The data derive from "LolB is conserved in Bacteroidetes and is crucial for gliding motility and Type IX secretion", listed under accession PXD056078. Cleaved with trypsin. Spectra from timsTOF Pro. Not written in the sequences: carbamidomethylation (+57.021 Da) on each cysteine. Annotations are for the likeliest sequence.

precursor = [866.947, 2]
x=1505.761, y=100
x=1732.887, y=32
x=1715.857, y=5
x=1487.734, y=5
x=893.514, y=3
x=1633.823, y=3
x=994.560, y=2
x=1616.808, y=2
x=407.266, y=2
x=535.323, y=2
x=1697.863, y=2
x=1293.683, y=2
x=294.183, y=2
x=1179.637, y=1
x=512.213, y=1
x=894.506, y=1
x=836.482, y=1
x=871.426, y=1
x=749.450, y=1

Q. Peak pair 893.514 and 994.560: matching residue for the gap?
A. They sit 101.046 apart, and that matches threonine (T) (residue mass 101.048).

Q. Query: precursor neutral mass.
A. A neutral mass of 1731.879 Da follows from (m/z − 1.00728) × 2.

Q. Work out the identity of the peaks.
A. y2+ 294.183 | y3+ 407.266 | y4+ 535.323 | y6+ 749.450 | y7+ 836.482 | y8+ 893.514 | y9+ 994.560 | y11+ 1179.637 | y13+ 1293.683 | y15+ 1505.761 | y16+ 1633.823 | y16-NH3+ 1616.808 | prec+ 1732.887 | internal PDGGGQ 512.213

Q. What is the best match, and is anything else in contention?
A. VQPDGGGQTGSTLQIFK
Assignment confidence: 99%
Also possible: -

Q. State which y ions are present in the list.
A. y2, y3, y4, y6, y7, y8, y9, y11, y13, y15 and y16.

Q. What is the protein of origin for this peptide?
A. SusC-like TonB-dependent receptor (Fjoh_3127, A5FF77), residues 790 to 806.